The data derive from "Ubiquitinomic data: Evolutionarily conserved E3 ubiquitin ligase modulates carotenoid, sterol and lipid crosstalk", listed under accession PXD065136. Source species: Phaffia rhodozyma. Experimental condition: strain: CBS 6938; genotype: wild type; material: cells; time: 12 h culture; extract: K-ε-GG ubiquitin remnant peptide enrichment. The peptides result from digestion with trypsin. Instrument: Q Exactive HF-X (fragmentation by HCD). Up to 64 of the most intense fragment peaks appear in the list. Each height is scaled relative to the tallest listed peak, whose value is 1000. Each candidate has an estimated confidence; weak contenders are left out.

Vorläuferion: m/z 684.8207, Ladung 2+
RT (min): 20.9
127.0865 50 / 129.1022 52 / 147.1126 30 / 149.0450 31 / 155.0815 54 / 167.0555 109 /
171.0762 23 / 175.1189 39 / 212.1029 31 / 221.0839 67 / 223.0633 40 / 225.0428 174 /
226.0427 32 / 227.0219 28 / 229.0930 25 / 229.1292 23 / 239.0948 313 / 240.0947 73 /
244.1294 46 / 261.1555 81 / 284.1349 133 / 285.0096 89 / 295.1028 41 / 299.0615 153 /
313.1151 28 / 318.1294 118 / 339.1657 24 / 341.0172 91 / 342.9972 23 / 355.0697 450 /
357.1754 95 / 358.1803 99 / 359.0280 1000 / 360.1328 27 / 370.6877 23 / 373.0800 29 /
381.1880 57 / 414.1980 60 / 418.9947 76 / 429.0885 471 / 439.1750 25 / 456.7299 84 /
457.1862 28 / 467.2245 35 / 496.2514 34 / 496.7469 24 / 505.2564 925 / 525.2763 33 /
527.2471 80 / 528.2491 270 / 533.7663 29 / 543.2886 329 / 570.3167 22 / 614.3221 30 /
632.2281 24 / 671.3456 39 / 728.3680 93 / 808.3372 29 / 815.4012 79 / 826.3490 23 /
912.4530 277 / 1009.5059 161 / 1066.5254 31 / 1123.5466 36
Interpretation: GGMGGPPSGGAPGQGGK
Match probability: 99%
PTMs: none
Molecular formula: C55H89N19O20S
Error: +1.2 ppm
Matched intensity: 36%
Bonds covered: 11 of 16
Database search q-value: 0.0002
Protein's organism: Phaffia rhodozyma
Neutral mass: 1367.627 Da
Explained peaks:
* 147.1126 = y1
* 261.1555 = y3
* 543.2886 = y6
* 614.3221 = y7
* 671.3456 = y8
* 728.3680 = y9
* 815.4012 = y10
* 912.4530 = y11
* 456.7299 = y11 2+
* 1009.5059 = y12
* 505.2564 = y12 2+
* 1066.5254 = y13
* 533.7663 = y13 2+
* 1123.5466 = y14
* 360.1328 = b5
* 457.1862 = b6
* 826.3490 = b11
* 129.1022 = y1-H2O
* 244.1294 = y3-NH3
* 496.2514 = y12-H2O 2+
* 496.7469 = y12-NH3 2+
* 439.1750 = b6-H2O
* 808.3372 = b11-H2O
* 212.1029 = int GGP
* 339.1657 = int GPPS
* 467.2245 = int PPSGGA